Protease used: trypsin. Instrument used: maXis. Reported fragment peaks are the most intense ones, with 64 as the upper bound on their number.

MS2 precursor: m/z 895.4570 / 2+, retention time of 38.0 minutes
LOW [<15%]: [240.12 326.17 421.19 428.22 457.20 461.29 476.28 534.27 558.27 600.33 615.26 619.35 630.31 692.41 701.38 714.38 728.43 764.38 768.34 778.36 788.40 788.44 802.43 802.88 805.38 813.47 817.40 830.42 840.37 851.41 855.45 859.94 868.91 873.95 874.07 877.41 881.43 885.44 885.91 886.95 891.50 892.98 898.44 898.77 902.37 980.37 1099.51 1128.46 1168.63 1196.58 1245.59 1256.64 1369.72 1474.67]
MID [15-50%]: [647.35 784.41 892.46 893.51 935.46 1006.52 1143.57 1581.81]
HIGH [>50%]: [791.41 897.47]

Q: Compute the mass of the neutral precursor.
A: The expression (m/z − 1.00728) × 2 evaluates to 1788.899 Da.

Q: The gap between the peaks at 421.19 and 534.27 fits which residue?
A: The residue matching the gap of 113.08 is leucine or isoleucine (L/I), residue mass 113.08.

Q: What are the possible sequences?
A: AHPDLIHAFQNAAATGR
Chance of being right: 0.99

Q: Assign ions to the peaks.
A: 421.19: b4; 534.27: b5; 647.35: b6; 784.41: b7; 788.40: y8; 791.41: y15^2; 851.41: y16-NH3^2; 855.45: b8; 859.94: y16^2; 886.95: precursor-NH3^2; 935.46: y9; 1006.52: y10; 1143.57: y11; 1256.64: y12; 1369.72: y13; 1581.81: y15

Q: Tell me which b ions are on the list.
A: b4, b5, b6, b7 and b8.